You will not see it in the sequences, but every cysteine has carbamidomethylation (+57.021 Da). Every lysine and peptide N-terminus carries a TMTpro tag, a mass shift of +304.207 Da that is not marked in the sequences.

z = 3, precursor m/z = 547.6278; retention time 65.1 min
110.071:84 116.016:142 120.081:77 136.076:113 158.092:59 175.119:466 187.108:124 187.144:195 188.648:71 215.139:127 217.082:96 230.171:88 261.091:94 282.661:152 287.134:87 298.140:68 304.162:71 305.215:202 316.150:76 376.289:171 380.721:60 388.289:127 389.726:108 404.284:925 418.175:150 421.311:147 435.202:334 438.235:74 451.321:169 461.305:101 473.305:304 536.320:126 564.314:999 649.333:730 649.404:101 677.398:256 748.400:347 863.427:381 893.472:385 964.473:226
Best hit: VCLTDVTIMER
Confidence: confident, 99%
Alternative assignments: -
Modifications: only the fixed ones
Calculated monoisotopic mass: 1639.8598 Da
Bond coverage: 9 of 10
Protein: DNA repair protein RAD50 (RAD50, Q92878)
Position in protein: 787-797
Protein's organism: Homo sapiens
Residues the ladder does not order: T7-I8
Marked peaks:
* 564.31 = b2
* 404.28 = b1
* 649.33 = y5
* 175.12 = y1
* 893.47 = b5
* 863.43 = y7
* 748.40 = y6
* 435.20 = y3
* 677.40 = b3
* 964.47 = y8
* 305.22 = cleaved tag
* 187.14 = internal LT-CO
* 376.29 = a1
* 418.18 = y3-NH3
* 215.14 = internal LT
* 536.32 = a2
* 649.40 = a3
* 217.08 = internal TD
* 261.09 = internal ME
* 287.13 = y2-NH3
* 316.15 = internal TDV
* 304.16 = y2
* 298.14 = internal TDV-H2O
* 158.09 = y1-NH3

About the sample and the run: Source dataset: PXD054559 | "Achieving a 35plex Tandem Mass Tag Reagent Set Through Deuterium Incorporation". Taxon: Homo sapiens. The peptides come from proteins digested with trypsin. MS/MS fragmentation: HCD.